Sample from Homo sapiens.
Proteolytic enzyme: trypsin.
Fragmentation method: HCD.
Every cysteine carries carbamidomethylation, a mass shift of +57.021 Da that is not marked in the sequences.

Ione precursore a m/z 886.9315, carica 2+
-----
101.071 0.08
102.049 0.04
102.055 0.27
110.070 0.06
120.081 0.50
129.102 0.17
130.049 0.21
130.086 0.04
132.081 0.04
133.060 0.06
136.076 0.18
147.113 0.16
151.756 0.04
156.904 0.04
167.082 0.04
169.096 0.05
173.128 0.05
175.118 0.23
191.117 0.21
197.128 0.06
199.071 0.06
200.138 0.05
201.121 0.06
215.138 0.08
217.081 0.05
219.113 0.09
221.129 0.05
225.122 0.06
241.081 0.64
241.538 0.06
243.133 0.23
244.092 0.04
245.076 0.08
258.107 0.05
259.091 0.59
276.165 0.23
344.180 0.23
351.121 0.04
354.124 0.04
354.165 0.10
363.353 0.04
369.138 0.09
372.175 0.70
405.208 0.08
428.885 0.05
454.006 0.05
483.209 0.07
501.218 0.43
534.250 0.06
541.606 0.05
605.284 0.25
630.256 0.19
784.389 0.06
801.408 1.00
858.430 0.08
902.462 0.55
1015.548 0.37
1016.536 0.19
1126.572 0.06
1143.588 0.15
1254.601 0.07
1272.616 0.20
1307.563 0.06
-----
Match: [+42.0106]-SELEEQLTPVAEETR
Conf.: 99%
Modified residues: acetylation on the N-terminus | Molecular formula: C74H121N19O31 | Mass error: +0.5 ppm | Bonds covered: 12 of 14 | From protein: Apolipoprotein E (APOE, P02649) | Location: 94-108 | Protein's organism: Homo sapiens | Precursor neutral mass: 1771.848 Da | Order not fixed by the main ion series: Q6-L7, P9-V10
Assigned peaks:
101.071 immonium Q
102.055 a1
130.049 b1
175.118 y1
197.128 int PV
215.138 int LT
225.122 int EL-H2O
241.081 b2-H2O
243.133 int EL
258.107 int EQ
259.091 b2
276.165 y2
344.180 a3
354.165 b3-H2O
372.175 b3
405.208 y3
483.209 b4-H2O
501.218 b4
534.250 y4
605.284 y5
630.256 b5
801.408 y7
902.462 y8
1126.572 y10-NH3
1143.588 y10